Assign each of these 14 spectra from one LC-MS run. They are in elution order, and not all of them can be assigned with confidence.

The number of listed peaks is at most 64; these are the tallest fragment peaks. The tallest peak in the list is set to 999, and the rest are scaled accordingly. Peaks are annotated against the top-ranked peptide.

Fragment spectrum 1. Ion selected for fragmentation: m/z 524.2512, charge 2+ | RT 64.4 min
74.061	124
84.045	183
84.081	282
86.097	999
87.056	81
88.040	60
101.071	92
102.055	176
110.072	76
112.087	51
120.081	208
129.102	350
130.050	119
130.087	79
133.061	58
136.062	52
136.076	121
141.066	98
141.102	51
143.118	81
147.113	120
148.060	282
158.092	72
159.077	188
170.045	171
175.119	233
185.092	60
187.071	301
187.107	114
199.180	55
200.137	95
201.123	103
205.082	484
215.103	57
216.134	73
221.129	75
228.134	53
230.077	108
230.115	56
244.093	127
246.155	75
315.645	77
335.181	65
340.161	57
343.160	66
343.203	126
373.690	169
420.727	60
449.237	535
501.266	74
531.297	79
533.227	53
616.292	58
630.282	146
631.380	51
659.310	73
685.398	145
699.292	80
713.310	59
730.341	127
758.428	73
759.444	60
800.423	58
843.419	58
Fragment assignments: 148.060 y1+ | 205.082 y2+ | 216.134 b2+ | 501.266 b5+ | 616.292 b6+ | 730.341 b7+ | 843.419 b8+ | 130.050 y1-H2O+ | 187.071 y2-H2O+ | 713.310 b7-NH3+ | 343.160 internal-N(+0.98)NI | 84.045 immonium E-H2O | 84.081 immonium K-NH3 | 86.097 immonium L/I | 87.056 immonium N | 88.040 immonium D | 102.055 immonium E
Assignment: SKDAVN(+0.98)NIGE
Chance of being right: 0.90
Close rivals: SKDAVNN(+0.98)IGE (confidence 0.05)
Cleavages seen: 6 of 9 | Observed mass: 1046.488 Da | Order taken from the database: S1-K2, D3-V5

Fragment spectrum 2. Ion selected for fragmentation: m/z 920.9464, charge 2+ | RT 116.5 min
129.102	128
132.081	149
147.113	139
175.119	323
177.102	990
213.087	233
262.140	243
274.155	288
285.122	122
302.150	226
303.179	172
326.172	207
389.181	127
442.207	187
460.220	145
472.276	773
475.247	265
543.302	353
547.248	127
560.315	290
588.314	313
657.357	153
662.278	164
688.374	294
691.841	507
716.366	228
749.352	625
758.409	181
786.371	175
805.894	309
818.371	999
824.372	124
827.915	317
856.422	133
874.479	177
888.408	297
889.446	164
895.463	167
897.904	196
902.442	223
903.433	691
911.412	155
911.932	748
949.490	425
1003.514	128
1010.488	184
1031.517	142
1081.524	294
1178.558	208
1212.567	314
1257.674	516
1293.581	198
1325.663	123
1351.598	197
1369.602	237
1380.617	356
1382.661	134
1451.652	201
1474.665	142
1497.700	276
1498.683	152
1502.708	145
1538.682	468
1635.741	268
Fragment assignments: 147.113 y1+ | 262.140 y2+ | 472.276 y4+ | 657.357 y6+ | 758.409 y7+ | 895.463 y8+ | 1010.488 y9+ | 1081.524 y10+ | 1212.567 y11+ | 1325.663 y12+ | 1382.661 y13+ | 691.841 y13++ | 1497.700 y14+ | 749.352 y14++ | 805.894 y15++ | 856.422 y16++ | 1369.602 b13+ | 129.102 y1-H2O+ | 213.087 b2-H2O+ | 326.172 b3-H2O+ | 1351.598 b13-H2O+ | 911.932 precursor-H2O++ | 302.150 internal-GLM
Assignment: ETLN(+0.98)GLMADHTGQPLDK
Chance of being right: 0.99
Cleavages seen: 14 of 16 | Observed mass: 1839.878 Da | Order taken from the database: G12-Q13, P14-L15

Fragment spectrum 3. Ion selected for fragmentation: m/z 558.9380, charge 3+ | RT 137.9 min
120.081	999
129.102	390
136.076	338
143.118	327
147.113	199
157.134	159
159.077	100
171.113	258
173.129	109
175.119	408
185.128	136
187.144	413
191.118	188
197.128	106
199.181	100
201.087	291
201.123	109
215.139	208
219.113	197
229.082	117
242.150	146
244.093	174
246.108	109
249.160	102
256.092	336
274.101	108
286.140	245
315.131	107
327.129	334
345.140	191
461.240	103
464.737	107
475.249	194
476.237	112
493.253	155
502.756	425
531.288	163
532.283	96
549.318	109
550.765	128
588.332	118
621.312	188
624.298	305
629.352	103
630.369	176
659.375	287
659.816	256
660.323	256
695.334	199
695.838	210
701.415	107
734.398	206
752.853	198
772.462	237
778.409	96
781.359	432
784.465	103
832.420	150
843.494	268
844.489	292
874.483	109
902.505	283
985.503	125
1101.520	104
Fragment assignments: 175.119 y1+ | 621.312 y5+ | 734.398 y6+ | 464.737 y7++ | 985.503 y8+ | 493.253 y8++ | 550.765 y9++ | 624.298 y10++ | 659.816 y11++ | 695.334 y12++ | 752.853 y13++ | 781.359 y14++ | 171.113 b2+ | 286.140 b3+ | 143.118 a2+ | 244.093 internal-GDA | 315.131 internal-GDAA | 120.081 immonium F | 660.323 y11++ isotope | 695.838 y12++ isotope
Assignment: LGDAAFDGH(+57.02)LNFNAR
Chance of being right: 0.90
Cleavages seen: 11 of 14 | Observed mass: 1673.792 Da | Order taken from the database: N11-A14

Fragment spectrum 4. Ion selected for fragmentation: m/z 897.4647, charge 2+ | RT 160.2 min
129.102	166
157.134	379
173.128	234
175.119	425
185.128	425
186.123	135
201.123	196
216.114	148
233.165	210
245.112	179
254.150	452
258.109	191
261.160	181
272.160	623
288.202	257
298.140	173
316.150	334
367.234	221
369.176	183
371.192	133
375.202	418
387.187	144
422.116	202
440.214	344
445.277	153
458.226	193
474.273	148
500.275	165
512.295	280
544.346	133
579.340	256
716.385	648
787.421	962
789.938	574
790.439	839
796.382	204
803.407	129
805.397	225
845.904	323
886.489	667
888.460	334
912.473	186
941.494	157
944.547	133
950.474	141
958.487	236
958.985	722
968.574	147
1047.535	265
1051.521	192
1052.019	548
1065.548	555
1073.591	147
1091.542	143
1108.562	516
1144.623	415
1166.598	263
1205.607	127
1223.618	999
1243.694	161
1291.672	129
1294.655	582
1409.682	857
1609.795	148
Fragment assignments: no ion series assigned
Assignment: no confident match
Observed mass: 1792.915 Da

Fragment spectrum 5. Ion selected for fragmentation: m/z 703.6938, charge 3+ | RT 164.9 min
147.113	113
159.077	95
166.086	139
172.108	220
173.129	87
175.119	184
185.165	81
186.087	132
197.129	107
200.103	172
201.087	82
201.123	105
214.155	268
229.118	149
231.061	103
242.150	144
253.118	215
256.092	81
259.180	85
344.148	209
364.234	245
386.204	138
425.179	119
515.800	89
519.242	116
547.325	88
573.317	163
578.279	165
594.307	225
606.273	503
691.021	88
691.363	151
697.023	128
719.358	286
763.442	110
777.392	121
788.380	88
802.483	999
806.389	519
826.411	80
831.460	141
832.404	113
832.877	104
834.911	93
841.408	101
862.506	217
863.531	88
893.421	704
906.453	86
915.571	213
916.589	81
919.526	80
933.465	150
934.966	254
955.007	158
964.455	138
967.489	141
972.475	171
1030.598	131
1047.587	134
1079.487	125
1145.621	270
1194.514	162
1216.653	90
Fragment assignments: 147.113 y1+ | 519.242 y4+ | 606.273 y5+ | 719.358 y6+ | 806.389 y7+ | 893.421 y8+ | 964.455 y9+ | 1079.487 y10+ | 1194.514 y11+ | 364.234 b3+ | 802.483 b7+ | 915.571 b8+ | 1030.598 b9+ | 515.800 b9++ | 1145.621 b10+ | 573.317 b10++ | 1216.653 b11+ | 386.204 y3-H2O+ | 788.380 y7-H2O+ | 159.077 internal-AS | 173.129 internal-SL-CO | 201.123 internal-SL | 229.118 internal-ID | 231.061 internal-DD | 344.148 internal-IDD
Assignment: LLHPELVIDDASSLSDT(+27.99)QK
Chance of being right: 0.80
Observed mass: 2108.060 Da

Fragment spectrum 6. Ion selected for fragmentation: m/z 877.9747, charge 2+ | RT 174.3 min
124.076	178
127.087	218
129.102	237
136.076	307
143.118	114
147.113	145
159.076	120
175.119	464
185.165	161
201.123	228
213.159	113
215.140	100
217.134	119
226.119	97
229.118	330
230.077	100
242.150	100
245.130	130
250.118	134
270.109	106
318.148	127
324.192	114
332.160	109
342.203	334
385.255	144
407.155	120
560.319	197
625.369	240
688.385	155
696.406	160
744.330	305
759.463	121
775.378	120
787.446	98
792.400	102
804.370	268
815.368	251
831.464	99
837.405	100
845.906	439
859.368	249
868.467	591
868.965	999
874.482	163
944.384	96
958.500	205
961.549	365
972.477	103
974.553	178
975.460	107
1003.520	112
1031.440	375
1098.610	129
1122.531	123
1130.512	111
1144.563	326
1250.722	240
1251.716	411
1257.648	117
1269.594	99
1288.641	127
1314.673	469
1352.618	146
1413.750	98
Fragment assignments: 147.113 y1+ | 625.369 y6+ | 696.406 y7+ | 958.500 y9+ | 1144.563 y10+ | 1257.648 y11+ | 1314.673 y12+ | 1413.750 y13+ | 229.118 b2+ | 342.203 b3+ | 129.102 y1-H2O+ | 324.192 b3-H2O+ | 201.123 a2+ | 868.965 precursor-H2O++
Assignment: EVLVGIE(+57.02)FDAPQGPVK
Chance of being right: 0.60
Close rivals: EVLVGIEFD(+57.02)APQGPVK (confidence 0.10)
Observed mass: 1753.935 Da

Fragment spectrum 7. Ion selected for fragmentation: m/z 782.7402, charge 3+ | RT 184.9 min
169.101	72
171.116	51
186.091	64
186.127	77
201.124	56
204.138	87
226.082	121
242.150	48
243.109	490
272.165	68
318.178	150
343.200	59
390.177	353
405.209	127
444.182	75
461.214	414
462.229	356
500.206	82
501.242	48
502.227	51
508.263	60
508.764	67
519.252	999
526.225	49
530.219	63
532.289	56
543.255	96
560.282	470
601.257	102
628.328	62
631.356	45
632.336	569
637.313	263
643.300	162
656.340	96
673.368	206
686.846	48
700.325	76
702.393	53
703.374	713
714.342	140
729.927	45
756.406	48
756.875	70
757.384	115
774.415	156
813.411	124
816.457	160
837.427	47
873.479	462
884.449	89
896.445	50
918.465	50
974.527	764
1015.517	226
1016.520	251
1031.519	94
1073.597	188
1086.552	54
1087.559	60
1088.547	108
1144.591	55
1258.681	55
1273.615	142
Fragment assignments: 405.209 y4+ | 462.229 y5+ | 816.457 y9+ | 837.427 y18++ | 243.109 b2+ | 390.177 b3+ | 461.214 b4+ | 560.282 b5+ | 673.368 b6+ | 774.415 b7+ | 226.082 b2-NH3+ | 543.255 b5-NH3+ | 656.340 b6-NH3+ | 756.406 b7-H2O+ | 757.384 b7-NH3+ | 532.289 a5+ | 242.150 internal-GIA
Assignment: NQFAVLTNGTANAVT(+27.99)GIALGGSNK
Chance of being right: 0.20
Close rivals: NQFAVLTNGT(+27.99)ANAVTGIALGGSNK (confidence 0.15)
Observed mass: 2345.199 Da

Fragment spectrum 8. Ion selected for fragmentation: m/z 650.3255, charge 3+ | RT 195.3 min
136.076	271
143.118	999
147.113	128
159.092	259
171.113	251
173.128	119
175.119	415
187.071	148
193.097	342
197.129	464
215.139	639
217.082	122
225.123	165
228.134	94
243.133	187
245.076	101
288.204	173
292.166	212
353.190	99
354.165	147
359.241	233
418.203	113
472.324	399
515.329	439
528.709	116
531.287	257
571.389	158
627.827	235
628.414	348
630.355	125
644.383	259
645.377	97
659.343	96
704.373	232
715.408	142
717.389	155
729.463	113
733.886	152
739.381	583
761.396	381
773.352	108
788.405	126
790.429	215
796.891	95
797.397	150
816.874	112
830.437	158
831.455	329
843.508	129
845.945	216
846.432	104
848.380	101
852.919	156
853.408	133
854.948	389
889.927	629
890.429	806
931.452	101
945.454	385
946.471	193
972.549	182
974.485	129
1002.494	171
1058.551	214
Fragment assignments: 147.113 y1+ | 704.373 y6+ | 761.396 y7+ | 796.891 y14++ | 889.927 y16++ | 946.471 y17++ | 171.113 b2+ | 228.134 b3+ | 931.452 b9+ | 1002.494 b10+ | 143.118 a2+ | 974.485 a10+ | 159.092 immonium W | 797.397 y14++ isotope | 890.429 y16++ isotope
Assignment: GIGEDPVLQAWGPFNQAK with a sodium ion in place of a proton (+21.982 Da) (unlocalised)
Chance of being right: 0.90
Observed mass: 1947.955 Da

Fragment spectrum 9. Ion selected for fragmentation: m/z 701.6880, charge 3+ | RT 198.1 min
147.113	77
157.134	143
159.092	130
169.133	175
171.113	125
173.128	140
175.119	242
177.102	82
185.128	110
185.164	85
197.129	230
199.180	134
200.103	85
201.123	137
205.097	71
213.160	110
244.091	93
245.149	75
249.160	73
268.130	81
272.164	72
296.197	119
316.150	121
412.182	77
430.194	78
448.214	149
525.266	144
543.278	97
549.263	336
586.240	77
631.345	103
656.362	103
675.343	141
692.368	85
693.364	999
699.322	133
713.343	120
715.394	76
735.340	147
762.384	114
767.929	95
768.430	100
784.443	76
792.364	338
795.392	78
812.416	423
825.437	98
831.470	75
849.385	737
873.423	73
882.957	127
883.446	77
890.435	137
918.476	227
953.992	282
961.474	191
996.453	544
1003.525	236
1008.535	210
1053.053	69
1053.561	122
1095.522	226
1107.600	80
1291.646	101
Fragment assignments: 175.119 y1+ | 448.214 y4+ | 549.263 y5+ | 735.340 y6+ | 792.364 y7+ | 849.385 y8+ | 996.453 y9+ | 1095.522 y10+ | 1291.646 y12+ | 713.343 b6+ | 812.416 b7+ | 1008.535 b9+ | 1107.600 b10+ | 795.392 b7-NH3+ | 199.180 a2+ | 296.197 internal-VPV | 159.092 immonium W
Assignment: LIDQDQVPVVFGGWTS(+27.99)ASR
Chance of being right: 0.45
Close rivals: LIDQDQVPVVFGGWTSAS(+27.99)R (confidence 0.45)
Observed mass: 2102.042 Da

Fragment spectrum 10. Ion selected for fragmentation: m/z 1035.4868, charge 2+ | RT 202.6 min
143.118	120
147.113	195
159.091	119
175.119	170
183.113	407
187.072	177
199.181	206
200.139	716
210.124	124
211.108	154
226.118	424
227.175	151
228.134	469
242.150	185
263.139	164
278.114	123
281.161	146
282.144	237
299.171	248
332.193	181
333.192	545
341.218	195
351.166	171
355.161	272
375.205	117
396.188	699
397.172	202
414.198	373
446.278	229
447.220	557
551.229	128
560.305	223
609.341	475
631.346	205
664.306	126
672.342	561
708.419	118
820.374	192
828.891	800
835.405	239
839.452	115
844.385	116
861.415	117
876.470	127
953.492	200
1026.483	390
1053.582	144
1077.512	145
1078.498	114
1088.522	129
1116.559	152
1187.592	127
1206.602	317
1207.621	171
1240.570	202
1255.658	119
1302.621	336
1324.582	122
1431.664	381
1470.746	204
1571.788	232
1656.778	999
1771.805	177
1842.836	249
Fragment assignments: 147.113 y1+ | 333.192 y2+ | 446.278 y3+ | 609.341 y4+ | 839.452 y6+ | 953.492 y7+ | 1116.559 y8+ | 1187.592 y9+ | 1302.621 y10+ | 1431.664 y11+ | 1656.778 y13+ | 828.891 y13++ | 1771.805 y14+ | 1842.836 y15+ | 228.134 b2+ | 299.171 b3+ | 414.198 b4+ | 820.374 y13-NH3++ | 210.124 b2-H2O+ | 211.108 b2-NH3+ | 281.161 b3-H2O+ | 282.144 b3-NH3+ | 396.188 b4-H2O+ | 397.172 b4-NH3+ | 200.139 a2+ | 1026.483 precursor-H2O++ | 187.072 internal-AD | 226.118 internal-PQ | 263.139 internal-VY | 278.114 internal-YN | 355.161 internal-PQE | 159.091 immonium W
Assignment: QVADPQES(+27.99)AYNMVYLWK
Chance of being right: 0.90
Cleavages seen: 13 of 16 | Observed mass: 2068.959 Da | Order taken from the database: Q1-V2, P5-Q6, M12-V13

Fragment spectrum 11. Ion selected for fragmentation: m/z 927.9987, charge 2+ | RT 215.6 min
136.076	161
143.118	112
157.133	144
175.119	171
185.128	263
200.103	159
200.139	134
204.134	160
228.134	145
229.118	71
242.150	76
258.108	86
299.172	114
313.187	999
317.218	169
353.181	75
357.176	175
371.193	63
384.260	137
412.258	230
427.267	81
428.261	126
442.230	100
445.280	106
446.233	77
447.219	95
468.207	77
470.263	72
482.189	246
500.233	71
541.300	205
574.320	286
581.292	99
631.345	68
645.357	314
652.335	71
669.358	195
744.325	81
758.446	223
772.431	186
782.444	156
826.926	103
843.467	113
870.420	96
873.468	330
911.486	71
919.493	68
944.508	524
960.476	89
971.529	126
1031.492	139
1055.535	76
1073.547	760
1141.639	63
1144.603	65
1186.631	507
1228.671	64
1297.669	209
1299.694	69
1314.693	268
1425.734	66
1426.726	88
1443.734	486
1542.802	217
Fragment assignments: no ion series assigned
Assignment: no peptide assigned
Observed mass: 1853.983 Da

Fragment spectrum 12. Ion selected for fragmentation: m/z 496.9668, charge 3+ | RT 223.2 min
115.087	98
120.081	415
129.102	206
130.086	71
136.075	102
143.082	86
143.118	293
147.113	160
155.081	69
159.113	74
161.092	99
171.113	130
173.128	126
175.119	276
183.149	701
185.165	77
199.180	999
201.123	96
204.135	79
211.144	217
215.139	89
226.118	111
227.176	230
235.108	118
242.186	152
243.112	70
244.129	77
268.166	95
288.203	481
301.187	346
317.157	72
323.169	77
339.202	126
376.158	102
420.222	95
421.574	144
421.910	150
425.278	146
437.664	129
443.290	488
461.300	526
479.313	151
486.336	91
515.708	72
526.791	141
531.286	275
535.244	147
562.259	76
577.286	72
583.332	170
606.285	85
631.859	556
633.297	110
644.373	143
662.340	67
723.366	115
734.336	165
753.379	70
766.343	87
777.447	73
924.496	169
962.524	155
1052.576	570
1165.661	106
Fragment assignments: 147.113 y1+ | 204.135 y2+ | 301.187 y3+ | 777.447 y7+ | 1052.576 y10+ | 526.791 y10++ | 1165.661 y11+ | 583.332 y11++ | 631.859 y12++ | 421.574 y12+++ | 227.176 b2+ | 962.524 b9+ | 129.102 y1-H2O+ | 130.086 y1-NH3+ | 199.180 a2+ | 268.166 internal-PIG | 339.202 internal-PIGA | 120.081 immonium F | 421.910 y12+++ isotope
Assignment: IIPIGAFVEILPGK, carrying a sodium ion in place of a proton (+21.982 Da) at an undetermined site
Chance of being right: 0.90
Observed mass: 1487.879 Da

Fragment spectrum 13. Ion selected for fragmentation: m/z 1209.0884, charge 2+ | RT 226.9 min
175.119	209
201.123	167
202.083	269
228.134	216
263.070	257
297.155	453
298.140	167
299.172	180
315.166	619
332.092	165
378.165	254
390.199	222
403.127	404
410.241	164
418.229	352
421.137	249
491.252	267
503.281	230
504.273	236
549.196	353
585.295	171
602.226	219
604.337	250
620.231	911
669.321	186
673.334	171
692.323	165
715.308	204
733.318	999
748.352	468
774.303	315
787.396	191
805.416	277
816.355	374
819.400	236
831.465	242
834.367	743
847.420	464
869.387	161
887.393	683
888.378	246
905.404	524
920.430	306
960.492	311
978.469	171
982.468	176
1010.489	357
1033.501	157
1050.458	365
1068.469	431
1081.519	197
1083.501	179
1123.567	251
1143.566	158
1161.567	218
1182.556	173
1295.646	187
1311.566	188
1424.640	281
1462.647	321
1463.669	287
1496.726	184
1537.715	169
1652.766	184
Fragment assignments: 390.199 y4+ | 503.281 y5+ | 263.070 b2+ | 421.137 b4+ | 549.196 b5+ | 620.231 b6+ | 733.318 b7+ | 834.367 b8+ | 905.404 b9+ | 1068.469 b10+ | 1311.566 b12+ | 1424.640 b13+ | 1537.715 b14+ | 1652.766 b15+ | 332.092 b3-H2O+ | 403.127 b4-H2O+ | 602.226 b6-H2O+ | 669.321 b7-CH4SO+ | 715.308 b7-H2O+ | 816.355 b8-H2O+ | 887.393 b9-H2O+ | 888.378 b9-NH3+ | 1050.458 b10-H2O+ | 201.123 internal-SL | 202.083 internal-NS | 228.134 internal-IN | 297.155 internal-INS-H2O | 315.166 internal-INS | 378.165 internal-DYV | 491.252 internal-LDYV
Assignment: DM(+15.99)SAQALTAYN(+0.98)QLLDYVINSLG
Chance of being right: 0.60
Close rivals: DM(+15.99)SAQALTAYNQ(+0.98)LLDYVINSLG (confidence 0.25); DM(+15.99)SAQALTAYNQLLDYVINSLG picked at isotope +1 (confidence 0.10)
Observed mass: 2416.162 Da

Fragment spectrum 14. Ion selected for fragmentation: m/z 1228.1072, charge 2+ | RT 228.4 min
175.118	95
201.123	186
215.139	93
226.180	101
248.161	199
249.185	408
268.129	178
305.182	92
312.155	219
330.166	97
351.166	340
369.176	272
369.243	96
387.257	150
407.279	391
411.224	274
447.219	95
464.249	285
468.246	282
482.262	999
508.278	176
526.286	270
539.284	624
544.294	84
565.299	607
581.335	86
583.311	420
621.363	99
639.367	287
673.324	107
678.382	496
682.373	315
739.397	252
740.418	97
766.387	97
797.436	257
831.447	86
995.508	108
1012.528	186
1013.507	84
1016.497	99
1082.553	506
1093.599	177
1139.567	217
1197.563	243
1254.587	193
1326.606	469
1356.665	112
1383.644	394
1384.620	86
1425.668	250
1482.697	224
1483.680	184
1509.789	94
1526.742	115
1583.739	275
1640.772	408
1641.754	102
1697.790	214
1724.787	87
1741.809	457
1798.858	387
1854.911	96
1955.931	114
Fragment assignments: 248.161 y2+ | 411.224 y3+ | 482.262 y4+ | 581.335 y5+ | 682.373 y6+ | 1082.553 y10+ | 1197.563 y11+ | 1326.606 y12+ | 1425.668 y13+ | 1526.742 y14+ | 1640.772 y15+ | 1741.809 y16+ | 1854.911 y17+ | 1955.931 y18+ | 464.249 y4-H2O+ | 1724.787 y16-NH3+ | 268.129 b2-H2O+ | 369.176 b3-H2O+ | 583.311 b5-H2O+ | 797.436 b7-H2O+ | 1012.528 b9-H2O+ | 1013.507 b9-NH3+ | 1356.665 b12-NH3+ | 201.123 internal-VT | 215.139 internal-TL | 312.155 internal-TVE-H2O | 330.166 internal-TVE
Assignment: E(+57.02)VTLTLTNTVEDGDEVTVAYTK
Chance of being right: 0.30
Close rivals: EVTLTLTNTVED(+57.02)GDEVTVAYTK (confidence 0.05); EVTLTLTNTVEDGDE(+57.02)VTVAYTK (confidence 0.05); EVTLTLTNTVEDGD(+57.02)EVTVAYTK (confidence 0.05)
Observed mass: 2454.200 Da

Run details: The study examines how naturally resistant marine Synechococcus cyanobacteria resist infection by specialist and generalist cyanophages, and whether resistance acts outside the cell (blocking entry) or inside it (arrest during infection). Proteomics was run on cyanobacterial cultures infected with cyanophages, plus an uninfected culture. Experimental condition: organism: Synechococcus; treatment: cyanophage infection. The protease here was trypsin. MS2 spectra: HCD, acquired on Q Exactive.